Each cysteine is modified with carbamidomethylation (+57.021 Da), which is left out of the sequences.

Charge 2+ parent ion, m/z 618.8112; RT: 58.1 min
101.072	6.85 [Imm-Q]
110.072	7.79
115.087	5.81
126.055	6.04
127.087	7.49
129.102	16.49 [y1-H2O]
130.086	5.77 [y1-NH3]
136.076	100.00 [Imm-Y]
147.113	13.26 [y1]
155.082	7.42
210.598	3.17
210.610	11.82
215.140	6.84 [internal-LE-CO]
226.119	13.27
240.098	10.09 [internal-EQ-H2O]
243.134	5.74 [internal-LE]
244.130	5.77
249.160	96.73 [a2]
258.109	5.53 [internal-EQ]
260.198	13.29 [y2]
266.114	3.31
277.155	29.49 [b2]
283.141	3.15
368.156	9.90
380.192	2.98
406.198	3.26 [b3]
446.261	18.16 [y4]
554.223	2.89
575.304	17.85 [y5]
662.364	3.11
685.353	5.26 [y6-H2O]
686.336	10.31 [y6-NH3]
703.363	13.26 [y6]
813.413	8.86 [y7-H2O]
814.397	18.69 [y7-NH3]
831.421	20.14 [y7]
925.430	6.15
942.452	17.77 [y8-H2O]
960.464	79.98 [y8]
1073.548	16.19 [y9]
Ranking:
* YLEQQEGQ[Deamidated]LK, high, 99%
Elemental formula: C54H85N13O20
Precursor mass error: +3.6 ppm
Matched intensity: 84%
Bond coverage: 8 of 9

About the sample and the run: The biological source of the sample is Homo sapiens. Conditions of this sample: material: stimulated saliva; extract: LysC and trypsin digest; method: nano-LC C18 reversed phase, Q Exactive HF, top12 DDA HCD. Digestion of the proteins employed trypsin. The method of fragmentation was HCD.